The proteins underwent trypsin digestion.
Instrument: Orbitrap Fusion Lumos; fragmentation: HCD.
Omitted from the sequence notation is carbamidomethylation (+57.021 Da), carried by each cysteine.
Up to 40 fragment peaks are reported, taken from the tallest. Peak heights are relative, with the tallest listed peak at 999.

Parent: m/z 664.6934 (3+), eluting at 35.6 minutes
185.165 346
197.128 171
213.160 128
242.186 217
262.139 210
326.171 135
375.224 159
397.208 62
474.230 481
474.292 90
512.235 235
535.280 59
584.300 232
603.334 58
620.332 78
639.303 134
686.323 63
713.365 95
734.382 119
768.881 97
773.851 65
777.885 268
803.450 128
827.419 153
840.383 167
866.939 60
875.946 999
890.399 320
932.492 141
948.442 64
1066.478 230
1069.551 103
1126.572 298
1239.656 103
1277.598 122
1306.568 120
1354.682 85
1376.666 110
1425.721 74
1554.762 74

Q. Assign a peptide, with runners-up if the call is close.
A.
  LKPVEADIGHESIEVLDK (0.99)

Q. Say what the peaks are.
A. int VL-CO 185.165; int PV 197.128; int VL 213.160; b(2) 242.186; y(2) 262.139; int PVE 326.171; y(3) 375.224; int PVEA 397.208; y(4) 474.292; int PVEAD 512.235; y(9)++ 535.280; y(16)+++ 584.300; y(5) 603.334; y(11)++ 620.332; y(13)++ 713.365; y(14)-H2O++ 768.881; y(14)++ 777.885; y(7) 803.450; y(15)++ 827.419; y(16)-H2O++ 866.939; y(16)++ 875.946; y(8) 932.492; y(9) 1069.551; y(10) 1126.572; y(11) 1239.656; y(12) 1354.682; y(13) 1425.721; y(14) 1554.762